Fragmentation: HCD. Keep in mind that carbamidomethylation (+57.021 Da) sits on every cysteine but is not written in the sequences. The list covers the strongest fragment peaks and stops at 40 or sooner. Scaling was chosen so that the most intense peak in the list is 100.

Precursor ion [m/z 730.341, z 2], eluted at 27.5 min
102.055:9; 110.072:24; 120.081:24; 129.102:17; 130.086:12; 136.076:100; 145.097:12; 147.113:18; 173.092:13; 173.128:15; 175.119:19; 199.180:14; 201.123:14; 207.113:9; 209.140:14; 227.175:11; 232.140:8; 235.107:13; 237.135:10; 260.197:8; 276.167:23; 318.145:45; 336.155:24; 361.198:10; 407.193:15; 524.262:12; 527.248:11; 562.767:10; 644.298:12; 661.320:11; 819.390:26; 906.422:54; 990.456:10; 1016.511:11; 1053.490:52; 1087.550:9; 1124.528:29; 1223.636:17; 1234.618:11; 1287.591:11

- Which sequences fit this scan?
  - ATYAFSGTHYWR | almost certain

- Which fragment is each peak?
  m/z 110.072: immonium H
m/z 120.081: immonium F
m/z 136.076: immonium Y
m/z 145.097: a2
m/z 173.092: b2
m/z 175.119: y1
m/z 207.113: int YA-CO
m/z 235.107: int YA
m/z 318.145: b3-H2O
m/z 336.155: b3
m/z 361.198: y2
m/z 407.193: b4
m/z 524.262: y3
m/z 527.248: y8(2+)
m/z 562.767: y9(2+)
m/z 644.298: y10(2+)
m/z 661.320: y4
m/z 819.390: y6
m/z 906.422: y7
m/z 1053.490: y8
m/z 1124.528: y9
m/z 1287.591: y10

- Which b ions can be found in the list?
  b2, b3 and b4.

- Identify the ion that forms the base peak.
  It is immonium Y at m/z 136.076: the immonium ion of tyrosine.

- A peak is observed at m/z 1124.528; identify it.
  The identity of the m/z 1124.528 peak is y9: the last 9 residues (AFSGTHYWR), charge 1+.